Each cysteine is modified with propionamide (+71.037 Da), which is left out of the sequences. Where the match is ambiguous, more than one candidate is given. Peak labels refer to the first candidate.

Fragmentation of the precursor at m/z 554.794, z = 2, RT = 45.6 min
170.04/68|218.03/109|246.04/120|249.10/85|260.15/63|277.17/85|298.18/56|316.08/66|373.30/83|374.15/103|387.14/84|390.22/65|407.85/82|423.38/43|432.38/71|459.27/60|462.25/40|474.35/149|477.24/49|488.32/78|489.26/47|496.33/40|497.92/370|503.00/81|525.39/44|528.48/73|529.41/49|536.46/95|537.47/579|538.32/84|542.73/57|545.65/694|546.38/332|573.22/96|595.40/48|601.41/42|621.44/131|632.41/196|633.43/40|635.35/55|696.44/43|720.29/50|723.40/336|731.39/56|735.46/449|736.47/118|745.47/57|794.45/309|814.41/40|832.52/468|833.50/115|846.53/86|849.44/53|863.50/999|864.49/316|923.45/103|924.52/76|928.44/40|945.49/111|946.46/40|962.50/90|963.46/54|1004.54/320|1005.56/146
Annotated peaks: 218.03 (a2), 246.04 (b2), 260.15 (y2), 373.30 (y3), 374.15 (b3), 432.38 (y7(2+)), 474.35 (y4), 488.32 (b4), 497.92 (y8(2+)), 545.65 (parent-H2O(2+)), 621.44 (y5), 635.35 (b5), 735.46 (y6), 736.47 (y6 isotope), 846.53 (y7-NH3), 849.44 (b7), 863.50 (y7), 864.49 (y7 isotope), 945.49 (b8-NH3), 946.46 (b8-NH3 isotope), 962.50 (b8), 963.46 (b8 isotope)
Candidates, best first: {"NMQNFTLLK": "firm, 99%"}
Modifications: none
Explained intensity: 47%
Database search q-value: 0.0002
Neutral mass: 1107.573 Da
Stretches of unproven order: none

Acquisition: Digestion protease: trypsin. Run on LTQ Orbitrap Velos, fragmented with CID. MS2 resolution: low (0.5 m/z tolerance).